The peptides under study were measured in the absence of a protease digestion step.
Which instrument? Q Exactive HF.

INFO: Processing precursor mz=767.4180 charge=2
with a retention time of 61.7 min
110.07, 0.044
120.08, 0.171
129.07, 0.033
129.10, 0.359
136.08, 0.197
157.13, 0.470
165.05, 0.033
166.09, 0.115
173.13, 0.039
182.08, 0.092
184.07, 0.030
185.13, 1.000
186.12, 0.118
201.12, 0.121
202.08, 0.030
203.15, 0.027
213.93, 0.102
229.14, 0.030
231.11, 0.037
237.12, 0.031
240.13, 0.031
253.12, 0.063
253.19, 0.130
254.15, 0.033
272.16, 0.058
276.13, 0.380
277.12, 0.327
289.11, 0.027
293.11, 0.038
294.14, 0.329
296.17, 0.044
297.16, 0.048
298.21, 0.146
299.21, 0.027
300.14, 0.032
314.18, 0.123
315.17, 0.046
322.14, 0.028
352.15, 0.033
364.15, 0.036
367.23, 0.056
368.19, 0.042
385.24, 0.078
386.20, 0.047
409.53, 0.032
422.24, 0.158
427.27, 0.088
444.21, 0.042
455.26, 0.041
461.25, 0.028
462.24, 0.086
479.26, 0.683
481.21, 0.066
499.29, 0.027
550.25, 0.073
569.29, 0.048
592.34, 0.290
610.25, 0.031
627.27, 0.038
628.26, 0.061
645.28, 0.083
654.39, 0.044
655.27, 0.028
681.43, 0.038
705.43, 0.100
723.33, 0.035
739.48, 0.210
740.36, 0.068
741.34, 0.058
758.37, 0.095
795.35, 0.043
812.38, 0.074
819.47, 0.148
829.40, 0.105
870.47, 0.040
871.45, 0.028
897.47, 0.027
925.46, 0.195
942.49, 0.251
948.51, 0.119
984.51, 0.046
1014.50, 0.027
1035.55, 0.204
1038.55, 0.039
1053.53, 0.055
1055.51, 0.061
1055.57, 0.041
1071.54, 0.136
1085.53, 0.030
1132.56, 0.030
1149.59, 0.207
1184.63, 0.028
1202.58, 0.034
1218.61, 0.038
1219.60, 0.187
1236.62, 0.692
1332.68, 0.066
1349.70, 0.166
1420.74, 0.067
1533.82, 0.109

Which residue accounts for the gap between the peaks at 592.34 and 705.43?
A gap of 113.09 fits leucine or isoleucine (L/I), residue mass 113.08.

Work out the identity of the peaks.
166.09 y(1) +F
294.14 y(2) +Q
422.24 y(3) +K
479.26 y(4) +G
592.34 y(5) +L
705.43 y(6) +L
819.47 y(7) +N
948.51 y(8) +E
1035.55 y(9) +S
1149.59 y(10) +N
1236.62 y(11) +S
1349.70 y(12) +I
1420.74 y(13) +A
185.13 b(2) +IA
298.21 b(3) +I
385.24 b(4) +S
499.29 b(5) +N
829.40 b(8) +SEN
942.49 b(9) +L
1055.57 b(10) +L
276.13 y(2)-H2O
277.12 y(2)-NH3
461.25 y(4)-H2O
462.24 y(4)-NH3
1132.56 y(10)-NH3
1218.61 y(11)-H2O
1219.60 y(11)-NH3
1332.68 y(12)-NH3
367.23 b(4)-H2O
569.29 b(6)-NH3
812.38 b(8)-NH3
925.46 b(9)-NH3
1038.55 b(10)-NH3
157.13 a(2)
1533.82 precursor
173.13 internal IS-CO
184.07 internal SN-H2O
186.12 internal GK
201.12 internal IS
202.08 internal SN
254.15 internal AIS-H2O
272.16 internal AIS
289.11 internal SNS
297.16 internal ISN-H2O
299.21 internal LGK
314.18 internal GKQ
315.17 internal ISN
386.20 internal AISN
427.27 internal LGKQ
444.21 internal SENL
120.08 imm F

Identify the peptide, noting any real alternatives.
IAISNSENLLGKQF, probability 99%

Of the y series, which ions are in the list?
y1, y2, y3, y4, y5, y6, y7, y8, y9, y10, y11, y12 and y13.

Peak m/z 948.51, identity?
m/z 948.51: y(8), the last 8 residues (ENLLGKQF), charge 1+.

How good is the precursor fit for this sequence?
The error is +1.0 ppm, given a calculated m/z of 767.4172.